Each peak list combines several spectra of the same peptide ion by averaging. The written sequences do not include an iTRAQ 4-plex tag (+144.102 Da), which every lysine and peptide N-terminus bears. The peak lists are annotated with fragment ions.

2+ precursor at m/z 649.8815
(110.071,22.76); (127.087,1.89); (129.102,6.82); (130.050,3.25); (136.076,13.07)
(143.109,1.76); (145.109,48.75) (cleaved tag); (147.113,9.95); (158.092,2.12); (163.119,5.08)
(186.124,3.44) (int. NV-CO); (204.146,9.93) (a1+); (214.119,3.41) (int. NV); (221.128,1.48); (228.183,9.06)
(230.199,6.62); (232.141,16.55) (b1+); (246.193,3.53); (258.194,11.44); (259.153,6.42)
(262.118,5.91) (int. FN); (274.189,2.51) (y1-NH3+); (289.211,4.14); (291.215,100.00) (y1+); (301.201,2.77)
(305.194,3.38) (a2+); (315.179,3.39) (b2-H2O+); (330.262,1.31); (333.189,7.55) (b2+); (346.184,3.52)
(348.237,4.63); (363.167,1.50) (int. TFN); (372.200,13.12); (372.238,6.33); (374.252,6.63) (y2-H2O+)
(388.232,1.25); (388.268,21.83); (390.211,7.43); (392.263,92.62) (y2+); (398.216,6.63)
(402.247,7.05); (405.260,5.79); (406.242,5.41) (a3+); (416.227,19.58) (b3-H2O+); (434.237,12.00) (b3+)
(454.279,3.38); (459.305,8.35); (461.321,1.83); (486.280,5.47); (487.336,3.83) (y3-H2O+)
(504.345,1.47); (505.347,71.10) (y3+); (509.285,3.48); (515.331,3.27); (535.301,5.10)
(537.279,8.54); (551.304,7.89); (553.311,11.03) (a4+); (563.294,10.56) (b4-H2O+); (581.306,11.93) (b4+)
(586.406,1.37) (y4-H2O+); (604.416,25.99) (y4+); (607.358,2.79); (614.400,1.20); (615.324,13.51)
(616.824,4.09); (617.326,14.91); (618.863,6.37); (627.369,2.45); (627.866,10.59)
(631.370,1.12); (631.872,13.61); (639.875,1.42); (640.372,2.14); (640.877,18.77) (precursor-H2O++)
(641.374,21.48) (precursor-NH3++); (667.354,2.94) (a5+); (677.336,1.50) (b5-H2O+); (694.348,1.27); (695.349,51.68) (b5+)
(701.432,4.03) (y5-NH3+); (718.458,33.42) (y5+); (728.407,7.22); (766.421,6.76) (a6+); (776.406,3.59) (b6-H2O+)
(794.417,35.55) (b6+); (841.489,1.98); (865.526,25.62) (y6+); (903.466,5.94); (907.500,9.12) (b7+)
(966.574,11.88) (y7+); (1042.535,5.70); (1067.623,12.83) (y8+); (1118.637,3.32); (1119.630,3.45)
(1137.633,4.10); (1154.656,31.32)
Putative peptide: STTFNVLTK (0.99)
Chemical formula: C53[13C]6H99N13[15N]2O17; Calculated monoisotopic mass: 1297.7485 Da; Intensity explained: 65%; Residues whose order the peaks leave open: none

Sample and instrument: The sample derives from Plasmodium falciparum. Fragmented using HCD.